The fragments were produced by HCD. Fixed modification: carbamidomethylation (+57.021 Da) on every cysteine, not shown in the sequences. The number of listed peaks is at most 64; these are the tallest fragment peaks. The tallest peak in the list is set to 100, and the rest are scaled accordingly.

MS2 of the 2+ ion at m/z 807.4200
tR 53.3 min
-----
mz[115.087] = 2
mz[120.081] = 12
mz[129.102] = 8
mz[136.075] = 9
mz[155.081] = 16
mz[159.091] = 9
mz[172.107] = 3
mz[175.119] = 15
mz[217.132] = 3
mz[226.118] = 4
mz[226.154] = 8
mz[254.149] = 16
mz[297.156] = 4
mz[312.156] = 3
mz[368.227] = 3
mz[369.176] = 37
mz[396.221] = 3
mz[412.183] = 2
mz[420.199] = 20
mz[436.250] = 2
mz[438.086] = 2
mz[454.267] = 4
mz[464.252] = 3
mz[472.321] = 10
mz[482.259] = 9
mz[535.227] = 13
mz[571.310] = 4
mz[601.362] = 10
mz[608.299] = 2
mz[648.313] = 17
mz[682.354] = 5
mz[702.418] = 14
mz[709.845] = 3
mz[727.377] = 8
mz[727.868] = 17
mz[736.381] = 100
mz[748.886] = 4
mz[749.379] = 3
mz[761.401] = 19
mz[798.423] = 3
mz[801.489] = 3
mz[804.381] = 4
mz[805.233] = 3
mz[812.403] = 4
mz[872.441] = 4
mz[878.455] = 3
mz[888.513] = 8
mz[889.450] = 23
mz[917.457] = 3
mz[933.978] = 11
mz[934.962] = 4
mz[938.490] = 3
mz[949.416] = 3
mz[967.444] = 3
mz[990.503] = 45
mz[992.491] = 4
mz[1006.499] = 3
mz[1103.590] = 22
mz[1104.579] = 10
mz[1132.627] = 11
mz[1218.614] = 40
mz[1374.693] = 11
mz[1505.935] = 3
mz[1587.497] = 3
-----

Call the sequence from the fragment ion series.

The 2+ precursor at m/z 807.4200 corresponds to a neutral mass of 1612.825 Da.

y ions, from the C-terminus, starting at water plus a proton (19.018):
y1 175.119: +156.101 = R
y3 420.199: +245.080 = maybe M + N; order not shown
y4 535.227: +115.028 = possibly D
y5 648.313: +113.086 = L/I
y6 761.401: +113.088 = L/I
y7 889.450: +128.049 = Q
y8 990.503: +101.053 = T
y9 1103.590: +113.087 = L/I
y10 1218.614: +115.024 = D
y12 1374.693: +156.079 = maybe G + V; order not shown
Remainder from the last y ion to MH+: 239.14 = residues left unassigned

b-ion series, N-terminus onward, starting at 1.007 (a proton):
b? 297.156: +296.149 = residues left unassigned
b? 396.221: +99.065 = V

Across the two ladders, b 297.156 to the complement of y 1374.693: 57.01 = G

Sequence with mass gaps: [gap 239.14]GVDLTQLL[gap 115.028][gap 245.080]R. I and L are not distinguished.

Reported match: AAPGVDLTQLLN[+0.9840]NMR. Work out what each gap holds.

The gap of 239.14 is AAP, calculated 239.127.
The gap of 115.028 is N[+0.9840], calculated 115.027.
The gap of 245.080 is NM, calculated 245.083.
Peptide mass: 1612.824 Da (calculated).

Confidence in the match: 0.98
Identified fragments:
175.119	y1
420.199	y3
535.227	y4
648.313	y5
761.401	y6
889.450	y7
990.503	y8
1103.590	y9
1218.614	y10
1374.693	y12
736.381	y13(2+)
297.156	b4
396.221	b5
872.441	y7-NH3
727.377	y13-H2O(2+)
727.868	y13-NH3(2+)
115.087	a2
368.227	a5
798.423	precursor-H2O(2+)
155.081	int(PG)
226.118	int(APG)
254.149	int(PGV)
369.176	int(PGVD)
482.259	int(PGVDL)